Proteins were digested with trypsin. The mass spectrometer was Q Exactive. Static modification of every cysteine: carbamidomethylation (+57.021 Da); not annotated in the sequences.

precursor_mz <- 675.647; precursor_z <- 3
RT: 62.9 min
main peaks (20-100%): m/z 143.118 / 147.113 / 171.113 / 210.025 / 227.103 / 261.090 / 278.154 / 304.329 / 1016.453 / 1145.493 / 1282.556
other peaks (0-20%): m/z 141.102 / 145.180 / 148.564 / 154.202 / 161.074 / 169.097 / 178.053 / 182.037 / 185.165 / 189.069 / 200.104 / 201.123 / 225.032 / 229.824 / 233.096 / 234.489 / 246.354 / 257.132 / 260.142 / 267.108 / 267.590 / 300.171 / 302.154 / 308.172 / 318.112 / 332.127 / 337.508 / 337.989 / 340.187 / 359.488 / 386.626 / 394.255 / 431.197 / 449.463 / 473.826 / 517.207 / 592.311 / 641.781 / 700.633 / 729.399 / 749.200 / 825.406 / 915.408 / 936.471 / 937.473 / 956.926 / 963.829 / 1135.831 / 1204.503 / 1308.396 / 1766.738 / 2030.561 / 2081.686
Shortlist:
1. LGMEAAGIHETCYNSIMK: 99%
Modified residues: only the fixed ones; Theoretical neutral mass: 2023.9166 Da; Matched intensity: 57%; Bond coverage: 10 of 17; Peptide ends: one end was not made by the enzyme; Stretches of unproven order: L1-G2, A5-I8, C12-Y13, N14-I16
Marked peaks:
mz,ion
147.113,y1
278.154,y2
592.311,y5
915.408,y7
1016.453,y8
1145.493,y9
1282.556,y10
641.781,y10++
171.113,b2
302.154,b3
431.197,b4
260.142,y2-H2O
143.118,a2
161.074,internal GM-CO
189.069,internal GM
200.104,internal AAG
201.123,internal SI
233.096,internal ME-CO
261.090,internal ME
267.108,internal HE
308.172,internal GIH
318.112,internal GME
332.127,internal MEA